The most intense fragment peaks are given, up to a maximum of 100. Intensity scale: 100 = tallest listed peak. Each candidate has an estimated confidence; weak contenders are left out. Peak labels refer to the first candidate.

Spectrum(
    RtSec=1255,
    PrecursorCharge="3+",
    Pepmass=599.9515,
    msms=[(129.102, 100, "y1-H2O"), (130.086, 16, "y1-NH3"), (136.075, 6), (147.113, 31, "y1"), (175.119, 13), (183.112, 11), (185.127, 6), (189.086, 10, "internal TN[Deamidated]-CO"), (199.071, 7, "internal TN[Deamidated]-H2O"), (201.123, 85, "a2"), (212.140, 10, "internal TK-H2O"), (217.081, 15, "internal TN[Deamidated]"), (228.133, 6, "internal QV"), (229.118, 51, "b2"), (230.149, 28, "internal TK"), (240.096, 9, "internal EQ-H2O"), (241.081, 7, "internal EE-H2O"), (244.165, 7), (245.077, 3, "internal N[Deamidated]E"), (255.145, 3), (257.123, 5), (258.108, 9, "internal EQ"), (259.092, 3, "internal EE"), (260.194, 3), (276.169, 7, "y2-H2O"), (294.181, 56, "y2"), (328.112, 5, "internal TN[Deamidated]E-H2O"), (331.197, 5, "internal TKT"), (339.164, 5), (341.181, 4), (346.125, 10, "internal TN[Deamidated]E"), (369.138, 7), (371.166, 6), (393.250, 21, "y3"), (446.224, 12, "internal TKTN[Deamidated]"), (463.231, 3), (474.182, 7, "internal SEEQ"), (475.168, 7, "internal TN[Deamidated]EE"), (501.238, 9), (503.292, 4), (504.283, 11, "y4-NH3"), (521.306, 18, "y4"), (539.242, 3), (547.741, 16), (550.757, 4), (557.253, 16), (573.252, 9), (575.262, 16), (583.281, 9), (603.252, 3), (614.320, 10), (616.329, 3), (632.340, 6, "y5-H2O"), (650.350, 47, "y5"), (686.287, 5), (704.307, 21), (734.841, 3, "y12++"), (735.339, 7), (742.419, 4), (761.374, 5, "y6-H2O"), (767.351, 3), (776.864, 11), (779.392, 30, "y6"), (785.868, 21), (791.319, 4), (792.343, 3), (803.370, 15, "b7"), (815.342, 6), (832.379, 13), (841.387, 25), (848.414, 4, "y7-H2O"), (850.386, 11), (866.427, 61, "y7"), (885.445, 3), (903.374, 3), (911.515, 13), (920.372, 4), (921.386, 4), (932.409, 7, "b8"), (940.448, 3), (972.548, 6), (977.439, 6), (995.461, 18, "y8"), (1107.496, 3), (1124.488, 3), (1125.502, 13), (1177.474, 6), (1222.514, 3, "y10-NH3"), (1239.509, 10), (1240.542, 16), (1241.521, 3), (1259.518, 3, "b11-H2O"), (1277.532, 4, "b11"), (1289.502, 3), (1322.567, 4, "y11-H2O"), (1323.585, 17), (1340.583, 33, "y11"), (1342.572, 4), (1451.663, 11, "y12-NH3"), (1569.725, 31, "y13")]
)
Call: VETKTN[Deamidated]EESEEQVFK
Estimated confidence: fairly confident, 85%
Alternatives: none
Modified residues: deamidation on N6
Monoisotopic mass: 1796.8316 Da
Error: +0.6 ppm
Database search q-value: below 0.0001
Stretches of unproven order: V1-E2, T5-E7

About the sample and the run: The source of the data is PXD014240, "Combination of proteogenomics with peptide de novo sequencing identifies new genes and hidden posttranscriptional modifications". The origin of the sample is Sordaria macrospora. Sample conditions: strain: R19027 (wild type); genotype: wild type; genome: PRJNA391581; material: mycelium; time: 7 days; medium: BMM liquid medium; method: trypsin digestion, pH 8. Cleavage enzyme: trypsin.